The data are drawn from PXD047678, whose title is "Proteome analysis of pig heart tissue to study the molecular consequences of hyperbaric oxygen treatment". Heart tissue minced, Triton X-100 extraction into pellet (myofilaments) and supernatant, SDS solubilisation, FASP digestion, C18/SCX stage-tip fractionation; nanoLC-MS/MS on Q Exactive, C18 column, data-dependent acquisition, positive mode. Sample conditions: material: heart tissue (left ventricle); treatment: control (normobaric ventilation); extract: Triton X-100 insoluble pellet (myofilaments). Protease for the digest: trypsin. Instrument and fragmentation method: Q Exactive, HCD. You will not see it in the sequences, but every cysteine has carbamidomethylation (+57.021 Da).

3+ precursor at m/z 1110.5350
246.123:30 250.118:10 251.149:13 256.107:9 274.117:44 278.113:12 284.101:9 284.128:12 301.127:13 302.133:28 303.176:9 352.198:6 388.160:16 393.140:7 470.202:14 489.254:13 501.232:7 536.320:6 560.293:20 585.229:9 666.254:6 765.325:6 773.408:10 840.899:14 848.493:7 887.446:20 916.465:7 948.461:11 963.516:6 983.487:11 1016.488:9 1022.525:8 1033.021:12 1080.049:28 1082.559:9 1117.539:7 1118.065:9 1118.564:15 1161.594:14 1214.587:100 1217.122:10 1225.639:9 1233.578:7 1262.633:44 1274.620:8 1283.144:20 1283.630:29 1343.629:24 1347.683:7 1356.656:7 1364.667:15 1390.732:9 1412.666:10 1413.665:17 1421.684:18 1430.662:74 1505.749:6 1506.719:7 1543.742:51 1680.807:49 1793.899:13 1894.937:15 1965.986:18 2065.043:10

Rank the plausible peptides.
1. DVSWNYDQSAVVATLHLSEPTENNVAWQR (99%)

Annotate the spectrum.
246.123 internal SW-CO
250.118 internal NY-CO
251.149 internal LH
256.107 internal SW-H2O
274.117 internal SW
278.113 internal NY
284.128 b3-H2O
301.127 internal WN
302.133 b3
303.176 y2
352.198 internal TLH
388.160 internal SWN
393.140 internal NYD
470.202 b4-H2O
489.254 y3
560.293 y4
585.229 b5-NH3
765.325 b6
773.408 y6
840.899 y14++
887.446 y7
983.487 y17++
1016.488 y8
1033.021 y18++
1082.559 y19++
1117.539 y9
1118.065 y20++
1118.564 y20++ 13C
1161.594 y21++
1214.587 y10
1217.122 y22-NH3++
1225.639 y22++
1274.620 y23-NH3++
1283.144 y23++
1343.629 y11
1364.667 y24++
1412.666 y12-H2O
1421.684 y25++
1430.662 y12
1543.742 y13
1680.807 y14
1793.899 y15
1894.937 y16
1965.986 y17
2065.043 y18

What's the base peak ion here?
m/z 1214.587 is identified as y10, representing the last 10 residues (PTENNVAWQR), charge 1+.